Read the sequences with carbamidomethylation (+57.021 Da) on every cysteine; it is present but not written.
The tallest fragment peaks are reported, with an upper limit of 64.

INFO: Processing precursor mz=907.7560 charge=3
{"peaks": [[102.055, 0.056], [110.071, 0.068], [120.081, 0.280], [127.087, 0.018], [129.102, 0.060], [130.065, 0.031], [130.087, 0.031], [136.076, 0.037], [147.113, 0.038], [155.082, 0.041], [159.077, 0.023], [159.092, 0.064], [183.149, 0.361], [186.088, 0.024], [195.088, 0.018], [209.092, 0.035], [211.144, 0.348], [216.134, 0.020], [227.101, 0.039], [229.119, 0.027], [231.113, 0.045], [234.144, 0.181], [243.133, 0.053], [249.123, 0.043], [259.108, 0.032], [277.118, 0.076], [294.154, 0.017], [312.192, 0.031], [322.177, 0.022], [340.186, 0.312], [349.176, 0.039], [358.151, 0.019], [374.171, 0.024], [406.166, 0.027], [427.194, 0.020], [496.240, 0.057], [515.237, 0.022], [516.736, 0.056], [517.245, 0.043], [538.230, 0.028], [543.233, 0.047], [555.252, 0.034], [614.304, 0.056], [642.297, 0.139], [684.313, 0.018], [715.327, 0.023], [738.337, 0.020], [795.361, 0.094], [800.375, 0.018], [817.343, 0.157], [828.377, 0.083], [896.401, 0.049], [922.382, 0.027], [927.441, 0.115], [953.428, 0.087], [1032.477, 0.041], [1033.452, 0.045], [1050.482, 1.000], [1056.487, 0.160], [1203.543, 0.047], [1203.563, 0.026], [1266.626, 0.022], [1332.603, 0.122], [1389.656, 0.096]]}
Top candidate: GQYGHVWVEFEPLEPGTGNQFDSK [0.99]
PTMs: none | Formula: C124H173N31O39 | Explained intensity: 91% | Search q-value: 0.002 | Neutral mass: 2720.246 Da | Order taken from the database: G1-Q2, Y3-G4, L13-E14, N19-Q20
Peak annotations: [(1050.482, "y10"), (183.149, "internal PL-CO"), (211.144, "internal PL"), (340.186, "internal EPL"), (120.081, "imm F"), (234.144, "y2"), (1056.487, "b9"), (642.297, "b6"), (1332.603, "b11"), (927.441, "b8"), (1389.656, "y13"), (795.361, "y7"), (953.428, "y9"), (828.377, "b7"), (277.118, "internal EF"), (110.071, "imm H"), (159.092, "imm W"), (129.102, "y1-H2O"), (496.240, "y4"), (614.304, "a6"), (516.736, "y10-H2O++"), (102.055, "imm E"), (243.133, "internal LE"), (896.401, "y8"), (543.233, "b5"), (1033.452, "y10-NH3"), (249.123, "internal EF-CO"), (155.082, "internal PG"), (1032.477, "y10-H2O"), (227.101, "internal EP"), (349.176, "y3"), (147.113, "y1"), (136.076, "imm Y"), (209.092, "internal EP-H2O"), (555.252, "internal PGTGNQ"), (259.108, "internal EF-H2O"), (130.087, "y1-NH3"), (406.166, "b4"), (229.119, "internal VE"), (1203.563, "b10"), (374.171, "internal FEP"), (186.088, "b2"), (715.327, "b12++"), (159.077, "internal GT"), (515.237, "a5"), (322.177, "internal EPL-H2O"), (427.194, "internal PGTGN"), (738.337, "y6"), (216.134, "y2-H2O"), (358.151, "internal YGH"), (195.088, "internal GH"), (127.087, "internal PG-CO"), (294.154, "internal GHV")]

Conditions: The proteins underwent trypsin digestion. The mass spectrometer used for acquisition was Q Exactive. Peaks come from MaxQuant's processed lists, in which most multiply charged fragments are given as 1+.